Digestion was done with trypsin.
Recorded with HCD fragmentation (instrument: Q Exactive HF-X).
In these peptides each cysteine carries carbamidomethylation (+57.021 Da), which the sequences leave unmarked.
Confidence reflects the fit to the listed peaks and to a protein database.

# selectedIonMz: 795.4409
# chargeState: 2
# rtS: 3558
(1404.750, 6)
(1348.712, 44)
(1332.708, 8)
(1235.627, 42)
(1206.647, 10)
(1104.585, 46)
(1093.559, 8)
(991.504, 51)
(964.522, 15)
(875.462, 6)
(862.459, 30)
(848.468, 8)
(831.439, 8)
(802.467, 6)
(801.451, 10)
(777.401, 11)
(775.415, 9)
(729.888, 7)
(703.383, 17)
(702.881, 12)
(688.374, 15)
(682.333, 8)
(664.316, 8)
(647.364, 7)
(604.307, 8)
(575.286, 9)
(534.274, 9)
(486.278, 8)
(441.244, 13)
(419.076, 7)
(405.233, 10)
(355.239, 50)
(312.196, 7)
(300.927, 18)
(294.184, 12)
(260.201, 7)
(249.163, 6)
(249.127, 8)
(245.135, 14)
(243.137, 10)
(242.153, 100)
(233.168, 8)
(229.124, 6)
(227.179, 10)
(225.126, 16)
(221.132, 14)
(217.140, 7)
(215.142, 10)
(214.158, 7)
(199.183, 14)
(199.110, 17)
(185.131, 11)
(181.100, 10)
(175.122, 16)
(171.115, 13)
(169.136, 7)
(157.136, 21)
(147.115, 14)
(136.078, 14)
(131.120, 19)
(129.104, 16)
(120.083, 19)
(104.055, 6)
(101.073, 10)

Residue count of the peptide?
13 residues.

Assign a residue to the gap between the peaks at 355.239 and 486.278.
A difference of 131.039 is observed; it matches methionine (M), residue mass 131.040.

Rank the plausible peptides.
1. LQLMIESQLEMVR, probability 0.90

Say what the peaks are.
ion	m/z
y1	175.122
y3	405.233
y4	534.274
y5	647.364
y6	775.415
y7	862.459
y8	991.504
y9	1104.585
y10	1235.627
y11	1348.712
b2	242.153
b3	355.239
b4	486.278
y12-H2O 2+	729.888
b2-NH3	225.126
a2	214.158
internal IE-CO	215.142
internal LM-CO	217.140
internal IE	243.137
internal LM	245.135
imm(Q)	101.073
imm(M)	104.055

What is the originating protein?
Arabinan synthesis protein (CKN69_12100, A0A2R8A1W9, Carnobacterium divergens), residues 132 to 144 (not unique: other genes encoding it, 1).

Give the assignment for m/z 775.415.
Identity of m/z 775.415: y6 - the last 6 residues (QLEMVR), charge 1+.

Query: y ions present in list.
y1, y3, y4, y5, y6, y7, y8, y9, y10 and y11.

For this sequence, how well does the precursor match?
The m/z calculates to 795.4231, so the error is +22.4 ppm.